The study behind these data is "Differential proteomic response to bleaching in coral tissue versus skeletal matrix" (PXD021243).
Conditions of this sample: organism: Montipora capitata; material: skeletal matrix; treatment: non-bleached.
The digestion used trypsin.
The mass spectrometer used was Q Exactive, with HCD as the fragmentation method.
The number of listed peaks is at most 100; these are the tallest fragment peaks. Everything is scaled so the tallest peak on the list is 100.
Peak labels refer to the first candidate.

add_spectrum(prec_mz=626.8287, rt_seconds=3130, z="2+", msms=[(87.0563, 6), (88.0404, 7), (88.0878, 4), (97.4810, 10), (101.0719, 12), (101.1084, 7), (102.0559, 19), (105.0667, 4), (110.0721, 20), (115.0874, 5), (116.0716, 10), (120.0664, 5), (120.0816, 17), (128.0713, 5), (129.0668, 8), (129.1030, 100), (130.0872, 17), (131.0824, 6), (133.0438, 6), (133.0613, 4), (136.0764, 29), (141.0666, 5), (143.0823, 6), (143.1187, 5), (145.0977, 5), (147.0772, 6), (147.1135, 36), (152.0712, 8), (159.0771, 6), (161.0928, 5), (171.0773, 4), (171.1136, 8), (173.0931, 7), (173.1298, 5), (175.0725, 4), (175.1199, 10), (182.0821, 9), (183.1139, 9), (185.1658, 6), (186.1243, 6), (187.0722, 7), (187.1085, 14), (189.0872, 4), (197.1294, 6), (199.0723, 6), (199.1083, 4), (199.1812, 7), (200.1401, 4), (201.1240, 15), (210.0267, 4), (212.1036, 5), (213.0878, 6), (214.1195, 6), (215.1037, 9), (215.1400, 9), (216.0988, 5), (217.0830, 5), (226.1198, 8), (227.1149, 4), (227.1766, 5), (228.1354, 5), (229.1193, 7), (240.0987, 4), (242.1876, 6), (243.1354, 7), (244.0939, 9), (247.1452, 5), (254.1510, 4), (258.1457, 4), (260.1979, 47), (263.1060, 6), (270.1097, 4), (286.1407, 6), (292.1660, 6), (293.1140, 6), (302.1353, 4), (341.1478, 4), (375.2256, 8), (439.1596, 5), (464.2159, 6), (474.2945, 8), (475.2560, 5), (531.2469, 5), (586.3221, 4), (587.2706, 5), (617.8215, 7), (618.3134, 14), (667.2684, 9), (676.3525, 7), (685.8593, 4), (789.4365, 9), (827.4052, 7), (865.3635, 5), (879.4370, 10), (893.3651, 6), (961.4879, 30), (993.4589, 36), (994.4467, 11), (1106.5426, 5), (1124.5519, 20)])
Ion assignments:
y1 +K 147.1135
y2 +L 260.1979
y3 +D 375.2256
y4 +V 474.2945
y6 +SD 676.3525
y7 +I 789.4365
y9 +GD 961.4879
y10 +Y 1124.5519
b2 +KY 292.1660
b4 +GD 464.2159
b9 993.4589
b10 +L 1106.5426
y1-H2O 129.1030
y1-NH3 130.0872
y2-H2O 242.1876
a1 101.1084
precursor-H2O 2+ 617.8215
precursor-NH3 2+ 618.3134
internal GDI 286.1407
internal SDV 302.1353
D immonium 88.0404
Y immonium 136.0764
ID: KYGDISDVDLK (near certain, 99%)
Formula: C55H89N13O20; Mass error: +6.5 ppm; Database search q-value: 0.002; Measured neutral mass: 1251.643 Da; Cleavage: one end was not made by the enzyme